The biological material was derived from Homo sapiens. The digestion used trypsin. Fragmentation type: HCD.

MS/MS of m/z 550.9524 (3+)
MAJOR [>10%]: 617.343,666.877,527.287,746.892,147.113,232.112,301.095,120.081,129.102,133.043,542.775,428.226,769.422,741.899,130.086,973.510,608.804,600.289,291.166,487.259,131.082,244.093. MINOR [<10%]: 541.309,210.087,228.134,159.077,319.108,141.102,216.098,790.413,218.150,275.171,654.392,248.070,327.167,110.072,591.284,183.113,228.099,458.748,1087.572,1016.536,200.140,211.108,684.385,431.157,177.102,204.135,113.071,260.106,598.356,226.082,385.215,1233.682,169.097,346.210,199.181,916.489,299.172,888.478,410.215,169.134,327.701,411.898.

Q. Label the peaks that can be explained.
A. y1 (147.113), y2 (218.150), y3 (275.171), y4 (346.210), y12 (1233.682), y12++ (617.343), y13++ (666.877), y14++ (746.892), y15++ (790.413), b2 (159.077), b3 (319.108), y1-H2O (129.102), y1-NH3 (130.086), y2-H2O (200.140), b3-H2O (301.095), b11-H2O++ (608.804), a2 (131.082), int(C(cam)V-CO) (232.112), int(SC(cam)) (248.070), int(C(cam)V) (260.106), immonium C(cam) (133.043)

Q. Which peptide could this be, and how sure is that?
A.
1) ASC(cam)VPVYRAVMAAGAK	secure

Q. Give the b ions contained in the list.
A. b2 and b3.